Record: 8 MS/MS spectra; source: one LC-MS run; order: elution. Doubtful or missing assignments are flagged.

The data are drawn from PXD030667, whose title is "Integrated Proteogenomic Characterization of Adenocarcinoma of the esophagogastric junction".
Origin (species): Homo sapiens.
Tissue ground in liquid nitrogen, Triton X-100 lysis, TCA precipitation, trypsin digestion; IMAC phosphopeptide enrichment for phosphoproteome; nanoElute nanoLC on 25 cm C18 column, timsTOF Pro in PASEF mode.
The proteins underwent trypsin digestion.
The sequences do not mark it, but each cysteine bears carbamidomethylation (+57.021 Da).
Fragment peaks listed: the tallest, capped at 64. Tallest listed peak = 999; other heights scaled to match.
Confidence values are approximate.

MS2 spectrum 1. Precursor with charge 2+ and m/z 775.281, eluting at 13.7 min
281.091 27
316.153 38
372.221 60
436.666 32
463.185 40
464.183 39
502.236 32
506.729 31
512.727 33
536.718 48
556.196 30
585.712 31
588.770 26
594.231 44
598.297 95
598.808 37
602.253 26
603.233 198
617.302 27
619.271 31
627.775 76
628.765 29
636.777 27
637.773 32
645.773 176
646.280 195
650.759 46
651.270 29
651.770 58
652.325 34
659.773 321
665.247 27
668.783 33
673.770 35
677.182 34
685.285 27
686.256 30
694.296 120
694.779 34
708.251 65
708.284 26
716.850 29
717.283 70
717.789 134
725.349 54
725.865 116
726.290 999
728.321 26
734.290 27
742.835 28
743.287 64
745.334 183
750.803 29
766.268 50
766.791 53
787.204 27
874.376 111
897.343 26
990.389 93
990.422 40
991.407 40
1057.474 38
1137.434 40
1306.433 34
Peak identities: y10 (1306.433) | b3 (372.221) | b6 (745.334) | b7 (874.376) | y3-H3PO4 (316.153) | y4-H3PO4 (463.185) | y11-H3PO4^2 (668.783) | b6-NH3 (728.321) | b10-H3PO4^2 (603.233) | b11-H3PO4^2 (659.773) | parent-H3PO4^2 (726.290) | parent-CH4SO^2 (743.287) | parent-H2O^2 (766.268) | internal S(ph)L (281.091)
Peptide: DKKDEEEDM(ox)S(ph)LD (99%)

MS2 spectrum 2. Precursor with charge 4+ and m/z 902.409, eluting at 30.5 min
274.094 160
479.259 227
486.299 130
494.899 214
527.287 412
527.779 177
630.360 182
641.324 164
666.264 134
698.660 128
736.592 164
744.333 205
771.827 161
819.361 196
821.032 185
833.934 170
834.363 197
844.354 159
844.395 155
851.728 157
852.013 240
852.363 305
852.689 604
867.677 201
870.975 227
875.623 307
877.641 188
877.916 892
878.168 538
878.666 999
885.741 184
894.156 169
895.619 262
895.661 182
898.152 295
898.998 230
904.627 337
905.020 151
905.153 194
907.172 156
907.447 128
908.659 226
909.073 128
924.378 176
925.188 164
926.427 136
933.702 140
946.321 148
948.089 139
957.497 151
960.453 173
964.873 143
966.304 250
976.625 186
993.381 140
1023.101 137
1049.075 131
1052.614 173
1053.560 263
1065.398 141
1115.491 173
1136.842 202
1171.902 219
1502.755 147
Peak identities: y4 (486.299) | y6 (630.360) | y10 (1053.560) | y10^2 (527.287) | b19^2 (926.427) | b25^3 (852.013) | b23-H3PO4^2 (1115.491) | parent-H3PO4^4 (877.916) | parent-NH3^4 (898.152) | parent-H3PO4^4 isotope (878.168)
Peptide: GQDTPKPAGQHGSLS(ph)PAAAHTAS(ph)PEPPTQSGPLTR (20%); alternatively GQDT(ph)PKPAGQHGSLS(ph)PAAAHTASPEPPTQSGPLTR (15%); alternatively GQDT(ph)PKPAGQHGSLSPAAAHTAS(ph)PEPPTQSGPLTR (10%)
Positional isomers that this scan does not fully resolve.

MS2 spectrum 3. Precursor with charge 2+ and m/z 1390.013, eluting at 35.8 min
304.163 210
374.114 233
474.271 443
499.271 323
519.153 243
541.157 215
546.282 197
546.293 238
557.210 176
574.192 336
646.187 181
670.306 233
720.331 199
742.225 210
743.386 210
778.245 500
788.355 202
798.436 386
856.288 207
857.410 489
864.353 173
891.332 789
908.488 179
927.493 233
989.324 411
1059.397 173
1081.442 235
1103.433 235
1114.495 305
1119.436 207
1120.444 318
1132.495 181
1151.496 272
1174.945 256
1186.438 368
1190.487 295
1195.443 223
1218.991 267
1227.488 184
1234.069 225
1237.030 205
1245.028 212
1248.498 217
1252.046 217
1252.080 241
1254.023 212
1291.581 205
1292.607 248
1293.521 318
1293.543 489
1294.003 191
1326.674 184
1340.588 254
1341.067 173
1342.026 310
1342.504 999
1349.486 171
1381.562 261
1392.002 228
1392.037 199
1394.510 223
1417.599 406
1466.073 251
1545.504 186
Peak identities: y2 (304.163) | y4 (546.293) | b8 (778.245) | b9 (891.332) | b11 (1119.436) | y10-H3PO4 (1190.487) | b7-NH3 (646.187) | b10-NH3 (989.324)
Peptide: SGSNDDSDIDIQEDDES(ph)DSELEER (60%); alternatively SGSNDDSDIDIQEDDESDS(ph)ELEER (30%)
Positional isomers that this scan does not fully resolve.

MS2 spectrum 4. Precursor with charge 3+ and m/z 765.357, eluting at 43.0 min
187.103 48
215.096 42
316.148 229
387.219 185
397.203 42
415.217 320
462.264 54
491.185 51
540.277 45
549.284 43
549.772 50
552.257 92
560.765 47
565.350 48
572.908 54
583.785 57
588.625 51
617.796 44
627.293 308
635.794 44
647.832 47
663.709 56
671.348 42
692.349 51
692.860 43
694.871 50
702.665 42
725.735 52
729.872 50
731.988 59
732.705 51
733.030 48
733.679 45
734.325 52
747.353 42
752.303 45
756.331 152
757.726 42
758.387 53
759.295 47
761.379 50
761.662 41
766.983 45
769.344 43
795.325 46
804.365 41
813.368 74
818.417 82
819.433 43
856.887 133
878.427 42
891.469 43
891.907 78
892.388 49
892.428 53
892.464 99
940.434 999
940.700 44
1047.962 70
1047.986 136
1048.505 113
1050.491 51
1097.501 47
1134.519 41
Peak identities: y12^2 (756.331) | y15^2 (891.907) | y16^2 (940.434) | b3 (316.148) | b4 (415.217) | y13-NH3^2 (804.365) | b4-H2O (397.203) | a4 (387.219) | parent-H3PO4^3 (732.705)
Peptide: TVDVPASLPT(ph)PPHNNQEELR (90%)

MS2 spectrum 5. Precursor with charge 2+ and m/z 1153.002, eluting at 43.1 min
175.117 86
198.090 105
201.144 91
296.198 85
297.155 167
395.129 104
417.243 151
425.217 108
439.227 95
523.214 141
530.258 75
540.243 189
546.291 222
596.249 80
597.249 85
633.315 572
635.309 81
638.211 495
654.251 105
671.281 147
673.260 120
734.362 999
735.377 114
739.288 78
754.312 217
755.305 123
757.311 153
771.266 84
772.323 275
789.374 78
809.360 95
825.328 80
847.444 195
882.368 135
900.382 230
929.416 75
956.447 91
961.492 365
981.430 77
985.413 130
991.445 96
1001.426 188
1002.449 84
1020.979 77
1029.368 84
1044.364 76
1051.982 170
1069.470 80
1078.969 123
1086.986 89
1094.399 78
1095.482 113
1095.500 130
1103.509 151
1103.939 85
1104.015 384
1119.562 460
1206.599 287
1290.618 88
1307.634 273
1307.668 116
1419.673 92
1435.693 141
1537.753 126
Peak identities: y1 (175.117) | y3 (417.243) | y5 (633.315) | y6 (734.362) | y7 (847.444) | y8 (961.492) | y10 (1119.562) | y11 (1206.599) | y12 (1307.634) | y13 (1435.693) | b3 (395.129) | b5 (638.211) | y12-NH3 (1290.618) | b3-H3PO4 (297.155) | b5-H3PO4 (540.243) | b6-H3PO4 (671.281) | b7-H3PO4 (772.323) | b8-H3PO4 (900.382) | b9-H3PO4 (1001.426) | parent-H3PO4^2 (1104.015)
Peptide: NIS(ph)QDMTQTSGTNLTSEELR (99%)

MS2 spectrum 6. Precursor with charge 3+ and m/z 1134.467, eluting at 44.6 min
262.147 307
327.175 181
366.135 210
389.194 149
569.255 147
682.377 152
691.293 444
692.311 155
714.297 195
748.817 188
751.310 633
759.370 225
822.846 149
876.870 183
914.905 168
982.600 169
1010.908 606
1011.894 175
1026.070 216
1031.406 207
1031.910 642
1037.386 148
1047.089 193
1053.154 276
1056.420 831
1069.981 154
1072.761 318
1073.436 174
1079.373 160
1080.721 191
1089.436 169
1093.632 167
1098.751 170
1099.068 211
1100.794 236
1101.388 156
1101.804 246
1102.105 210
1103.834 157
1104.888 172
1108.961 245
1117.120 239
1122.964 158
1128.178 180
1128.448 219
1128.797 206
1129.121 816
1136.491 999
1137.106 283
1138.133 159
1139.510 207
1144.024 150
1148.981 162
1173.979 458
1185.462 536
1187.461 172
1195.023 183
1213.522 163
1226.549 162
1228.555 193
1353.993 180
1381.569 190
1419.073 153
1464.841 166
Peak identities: y2 (262.147) | y6 (751.310) | y9 (1056.420) | y10 (1185.462) | y12 (1381.569) | y12^2 (691.293) | y17^2 (1031.406) | b7 (759.370) | b10 (1136.491) | b17^2 (1010.908) | b19^2 (1108.961) | parent-H3PO4^3 (1101.804) | parent-H2O^3 (1128.448) | parent-NH3^3 (1128.797)
Peptide: VSNQDSKS(ph)PLGFYCDQNPVESSMCQSNSR (50%); alternatively VS(ph)NQDSKSPLGFYCDQNPVESSMCQSNSR (15%); alternatively VSNQDS(ph)KSPLGFYCDQNPVESSMCQSNSR (15%); alternatively VSNQDSKSPLGFY(ph)CDQNPVESSMCQSNSR (5%)
Positional isomers that this scan does not fully resolve.

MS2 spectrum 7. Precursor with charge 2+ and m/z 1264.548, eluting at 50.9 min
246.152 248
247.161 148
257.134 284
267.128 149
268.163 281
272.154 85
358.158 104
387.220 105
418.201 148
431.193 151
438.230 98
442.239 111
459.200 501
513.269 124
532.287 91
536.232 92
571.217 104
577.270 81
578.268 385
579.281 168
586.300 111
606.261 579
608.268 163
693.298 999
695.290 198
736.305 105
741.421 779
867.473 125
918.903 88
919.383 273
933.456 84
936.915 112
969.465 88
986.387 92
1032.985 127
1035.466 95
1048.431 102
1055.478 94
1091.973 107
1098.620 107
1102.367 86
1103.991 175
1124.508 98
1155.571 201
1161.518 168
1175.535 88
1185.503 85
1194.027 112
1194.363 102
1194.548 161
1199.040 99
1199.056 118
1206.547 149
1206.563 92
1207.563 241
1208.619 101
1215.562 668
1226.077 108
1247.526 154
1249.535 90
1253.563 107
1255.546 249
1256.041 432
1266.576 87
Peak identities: y2 (246.152) | y4 (418.201) | y7 (741.421) | y18^2 (1035.466) | y19^2 (1103.991) | y20^2 (1185.503) | b4 (459.200) | b5 (606.261) | b6 (693.298) | b8 (919.383) | b9 (1048.431) | b10 (1161.518) | y5-H2O (513.269) | a5 (578.268) | parent-H3PO4^2 (1215.562) | parent-H2O^2 (1255.546) | parent-NH3^2 (1256.041) | internal ELD (358.158)
Peptide: ASYHFSPEELDENTS(ph)PLLGDAR (95%); alternatively ASYHFSPEELDENT(ph)SPLLGDAR (5%)
Positional isomers that this scan does not fully resolve.

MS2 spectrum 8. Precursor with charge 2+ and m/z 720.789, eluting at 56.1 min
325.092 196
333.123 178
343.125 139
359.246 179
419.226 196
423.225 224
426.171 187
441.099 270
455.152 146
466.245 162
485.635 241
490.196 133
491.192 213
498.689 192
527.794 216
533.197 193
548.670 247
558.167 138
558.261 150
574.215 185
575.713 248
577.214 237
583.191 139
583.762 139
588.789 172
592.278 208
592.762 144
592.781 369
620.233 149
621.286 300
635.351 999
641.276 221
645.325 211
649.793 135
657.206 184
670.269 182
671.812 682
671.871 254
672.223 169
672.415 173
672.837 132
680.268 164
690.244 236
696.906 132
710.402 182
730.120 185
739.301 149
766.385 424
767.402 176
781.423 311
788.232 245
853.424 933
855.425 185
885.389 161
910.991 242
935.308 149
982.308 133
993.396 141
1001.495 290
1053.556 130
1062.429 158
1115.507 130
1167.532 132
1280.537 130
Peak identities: y3 (359.246) | y5 (635.351) | y6 (766.385) | y7 (853.424) | y9 (1115.507) | y9^2 (558.261) | y11^2 (670.269) | b4 (441.099) | y10-H3PO4^2 (592.781) | y11-H3PO4^2 (621.286) | b4-H3PO4 (343.125) | b5-H3PO4 (490.196) | b6-H3PO4 (577.214) | b7-H2O (788.232) | b8-H2O (935.308) | parent-H3PO4^2 (671.812)
Peptide: TGS(ph)DFSMFEALR (90%); alternatively T(ph)GSDFSMFEALR (10%)
Positional isomers that this scan does not fully resolve.